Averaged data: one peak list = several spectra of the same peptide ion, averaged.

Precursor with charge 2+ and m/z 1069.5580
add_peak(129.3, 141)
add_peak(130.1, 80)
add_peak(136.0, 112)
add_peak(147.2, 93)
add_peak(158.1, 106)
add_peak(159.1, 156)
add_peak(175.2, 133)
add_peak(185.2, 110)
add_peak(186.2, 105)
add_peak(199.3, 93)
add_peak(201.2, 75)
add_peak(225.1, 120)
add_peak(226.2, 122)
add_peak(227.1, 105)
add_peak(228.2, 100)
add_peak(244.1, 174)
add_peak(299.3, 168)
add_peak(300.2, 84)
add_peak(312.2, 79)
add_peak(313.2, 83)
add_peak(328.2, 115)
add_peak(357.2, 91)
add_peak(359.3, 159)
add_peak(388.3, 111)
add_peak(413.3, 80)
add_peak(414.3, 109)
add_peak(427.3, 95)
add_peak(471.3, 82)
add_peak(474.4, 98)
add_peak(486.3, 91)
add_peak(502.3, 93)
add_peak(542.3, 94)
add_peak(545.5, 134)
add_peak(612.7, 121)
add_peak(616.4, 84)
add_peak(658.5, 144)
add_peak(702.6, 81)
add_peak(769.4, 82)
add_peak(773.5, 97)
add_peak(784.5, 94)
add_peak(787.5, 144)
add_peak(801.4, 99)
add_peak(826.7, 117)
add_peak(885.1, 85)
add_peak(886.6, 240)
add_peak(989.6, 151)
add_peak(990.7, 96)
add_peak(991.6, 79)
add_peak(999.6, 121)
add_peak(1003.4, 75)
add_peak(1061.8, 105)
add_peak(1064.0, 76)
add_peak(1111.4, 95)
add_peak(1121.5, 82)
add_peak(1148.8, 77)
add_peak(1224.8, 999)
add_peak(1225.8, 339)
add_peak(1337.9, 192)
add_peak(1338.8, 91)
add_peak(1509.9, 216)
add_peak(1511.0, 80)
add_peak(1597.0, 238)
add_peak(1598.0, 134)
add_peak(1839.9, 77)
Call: NAINESGDLPQIVELADIAR
Certainty: confident, 99%
Modifications: none | Formula: C91H152N26O33 | Monoisotopic mass: 2137.1015 Da | Matched intensity: 53% | Bond coverage: 15 of 19 | Residues whose order the peaks leave open: N1-A2, G7-D8, P10-Q11, I18-A19
Fragment matches: 158.1 a2 or y1-NH3 | 175.2 y1 | 186.2 b2 | 299.3 b3 | 359.3 y3 | 413.3 b4 | 474.4 y4 | 542.3 b5 | 545.5 y5 | 658.5 y6 | 773.5 a8 | 784.5 b8-NH3 | 787.5 y7 | 801.4 b8 | 886.6 y8 | 999.6 y9 | 1224.8 y11 | 1225.8 y11 M+1 | 1337.9 y12 | 1338.8 y12 M+1 | 1509.9 y14 | 1511.0 y14 M+1 | 1597.0 y15 | 1598.0 y15 M+1 | 1839.9 y17

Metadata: Sampled organism(s): Zea mays. Fragmentation type: HCD. Low-resolution MS/MS; allow 0.5 m/z on fragment masses.